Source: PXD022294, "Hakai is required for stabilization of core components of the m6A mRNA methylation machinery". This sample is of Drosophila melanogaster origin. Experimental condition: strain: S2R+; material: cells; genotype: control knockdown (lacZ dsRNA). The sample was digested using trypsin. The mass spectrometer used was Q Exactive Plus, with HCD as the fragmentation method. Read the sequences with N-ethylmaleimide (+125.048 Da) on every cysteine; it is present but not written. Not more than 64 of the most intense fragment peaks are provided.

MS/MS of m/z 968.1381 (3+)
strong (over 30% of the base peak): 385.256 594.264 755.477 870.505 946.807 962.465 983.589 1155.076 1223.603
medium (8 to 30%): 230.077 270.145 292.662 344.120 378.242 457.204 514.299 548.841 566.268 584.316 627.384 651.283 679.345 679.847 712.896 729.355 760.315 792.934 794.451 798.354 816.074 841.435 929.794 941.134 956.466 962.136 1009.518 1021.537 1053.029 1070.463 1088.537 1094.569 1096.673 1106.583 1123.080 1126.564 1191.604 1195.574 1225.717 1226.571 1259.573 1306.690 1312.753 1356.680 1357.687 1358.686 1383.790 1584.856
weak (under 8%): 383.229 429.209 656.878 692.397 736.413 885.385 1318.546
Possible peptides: {"DNNLHGFSGQTM(+15.99)NSASELIDKLEPIR": "99%"}
Calculated mass: 2901.3927 Da | Error: -0.1 ppm | Share of listed intensity explained: 75% | Neutral mass: 2901.392 Da | Order not fixed by the main ion series: G9-Q10, T11-M12, N13-S14, P24-R26
Annotated peaks:
946.807: p-CH4SO+++
1155.076: y21++
962.465: p-NH3+++
385.256: y3
870.505: y7
594.264: b5
1223.603: y22++
983.589: y8
755.477: y6
1312.753: y11
344.120: b3
962.136: p-H2O+++
627.384: y5
514.299: y4
1126.564: y20++
1096.673: y9
1123.080: y21-CH4SO++
798.354: b7
378.242: y6++
1383.790: y12
457.204: b4
1259.573: b23++
1070.463: b10
1053.029: y19++
566.268: a5
929.794: y25+++
230.077: b2
548.841: y9++
651.283: b6
1191.604: y22-CH4SO++
1225.717: y10
792.934: y14++
760.315: b14++
1094.569: y20-CH4SO++
1009.518: y18++
1584.856: y14
692.397: y12++
885.385: b8
656.878: y11++
429.209: a4
1318.546: b12